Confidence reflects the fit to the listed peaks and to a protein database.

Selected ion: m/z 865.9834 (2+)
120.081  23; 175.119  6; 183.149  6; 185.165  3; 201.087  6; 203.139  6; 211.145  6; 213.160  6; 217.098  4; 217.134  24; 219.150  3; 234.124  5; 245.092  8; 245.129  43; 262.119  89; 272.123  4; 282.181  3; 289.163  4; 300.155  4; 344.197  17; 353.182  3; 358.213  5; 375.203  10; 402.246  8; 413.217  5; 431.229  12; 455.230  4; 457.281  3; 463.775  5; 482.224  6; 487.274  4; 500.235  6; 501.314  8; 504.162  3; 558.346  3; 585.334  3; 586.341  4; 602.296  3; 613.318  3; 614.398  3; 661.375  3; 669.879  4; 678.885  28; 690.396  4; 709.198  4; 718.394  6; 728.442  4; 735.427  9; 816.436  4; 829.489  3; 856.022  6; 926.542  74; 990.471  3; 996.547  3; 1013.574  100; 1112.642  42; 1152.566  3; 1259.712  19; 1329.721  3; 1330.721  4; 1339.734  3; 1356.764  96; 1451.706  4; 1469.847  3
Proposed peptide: FNLPFVSPTNIVLNR
Confidence: 99%
Runners-up: nothing close
Mods: none | Molecular formula: C81H127N21O21 | Calculated monoisotopic mass: 1729.9515 Da | Cleavages seen: 13 of 14 | Protein: Lipid-A-disaccharide synthase (lpxB, Q57310) | Species: Synechocystis sp. | Order not fixed by the main ion series: F1-N2
Annotation:
| m/z | ion |
|---|---|
| 1013.574 | y9 |
| 1356.764 | y12 |
| 262.119 | b2 |
| 926.542 | y8 |
| 245.129 | int. PF |
| 1112.642 | y10 |
| 678.885 | y12²⁺ |
| 217.134 | int. PF-CO |
| 120.081 | immonium F |
| 1259.712 | y11 |
| 344.197 | int. PFV |
| 431.229 | int. PFVS |
| 375.203 | b3 |
| 735.427 | y13²⁺ |
| 245.092 | b2-NH3 |
| 402.246 | y3 |
| 501.314 | y4 |
| 718.394 | b6 |
| 213.160 | int. IV |
| 183.149 | int. LP-CO |
| 175.119 | y1 |
| 211.145 | int. LP |
| 463.775 | y8²⁺ |
| 234.124 | a2 |
| 358.213 | int. LPF |
| 455.230 | b4-NH3 |
| 289.163 | y2 |
| 669.879 | y12-H2O²⁺ |
| 1330.721 | b12+i |
| 728.442 | y6 |
| 690.396 | a6 |
| 614.398 | y5 |
| 1339.734 | y12-NH3 |
| 829.489 | y7 |
| 1469.847 | y13 |
| 602.296 | b5-NH3 |
| 185.165 | int. IV-CO |
| 996.547 | y9-NH3 |
| 1329.721 | b12 |
| 457.281 | int. LPFV |

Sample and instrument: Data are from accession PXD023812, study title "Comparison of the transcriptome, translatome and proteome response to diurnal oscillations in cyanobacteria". Organism(s): Synechocystis sp. PCC 6803 substr. GT-I. Sample details: strain: PCC 6803 substrain GT-I; material: cells; medium: BG-11; setting: turbidostat photobioreactor, artificial day-night light regime, 7% CO2. The proteins underwent trypsin digestion. Fragmentation: HCD; instrument: Q Exactive HF.